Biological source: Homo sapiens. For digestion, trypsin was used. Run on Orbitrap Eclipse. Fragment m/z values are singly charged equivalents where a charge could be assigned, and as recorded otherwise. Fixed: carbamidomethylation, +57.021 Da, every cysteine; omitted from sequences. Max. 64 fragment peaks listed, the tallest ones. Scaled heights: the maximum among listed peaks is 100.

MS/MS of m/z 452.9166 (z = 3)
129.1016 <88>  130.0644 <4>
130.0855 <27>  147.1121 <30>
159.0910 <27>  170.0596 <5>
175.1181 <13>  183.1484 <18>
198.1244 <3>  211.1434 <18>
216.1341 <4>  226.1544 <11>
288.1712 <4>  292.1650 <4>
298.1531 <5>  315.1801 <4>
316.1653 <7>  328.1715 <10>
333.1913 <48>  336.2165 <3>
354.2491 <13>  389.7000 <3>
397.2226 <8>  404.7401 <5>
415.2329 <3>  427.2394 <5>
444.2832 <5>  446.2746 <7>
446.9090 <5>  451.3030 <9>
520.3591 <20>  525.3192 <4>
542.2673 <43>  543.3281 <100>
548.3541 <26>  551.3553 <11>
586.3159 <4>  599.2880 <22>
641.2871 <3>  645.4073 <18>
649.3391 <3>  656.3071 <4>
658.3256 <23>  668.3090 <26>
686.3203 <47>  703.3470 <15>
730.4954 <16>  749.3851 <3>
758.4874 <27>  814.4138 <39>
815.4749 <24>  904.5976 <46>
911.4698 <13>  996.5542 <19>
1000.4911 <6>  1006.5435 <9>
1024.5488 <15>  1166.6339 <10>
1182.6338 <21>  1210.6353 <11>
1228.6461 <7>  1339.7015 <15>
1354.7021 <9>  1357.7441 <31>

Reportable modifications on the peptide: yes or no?
No.

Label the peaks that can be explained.
y1-H2O = 129.10; y1-NH3 = 130.09; y1 = 147.11; W immonium = 159.09; PI-CO internal = 183.15; SK-H2O internal = 198.12; PI internal = 211.14; SK internal = 216.13; KP internal = 226.15; y2-H2O = 315.18; y2-NH3 = 316.17; b3 = 328.17; y2 = 333.19; y5^2+ = 336.22; PIW internal = 397.22; b4 = 427.24; y3 = 446.27; prec-H2O^3+ = 446.91; y4-H2O = 525.32; b5 = 542.27; y4 = 543.33; b6 = 599.29; a7 = 658.33; b7-H2O = 668.31; b7 = 686.32; b8 = 814.41; y7 = 815.47; b9 = 911.47; a10 = 996.55; b10-H2O = 1006.54; b10 = 1024.55; a11 = 1182.63; b11 = 1210.64

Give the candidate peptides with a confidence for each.
GNRVDGSKPIWK (0.99)

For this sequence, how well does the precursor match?
Error -2.2 ppm vs. calculated m/z 452.9176.

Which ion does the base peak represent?
Identity of m/z 543.3281: y4 - the last 4 residues (PIWK), charge 1+.

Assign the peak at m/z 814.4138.
The peak at m/z 814.4138 comes from b8, that is, the first 8 residues (GNRVDGSK), charge 1+.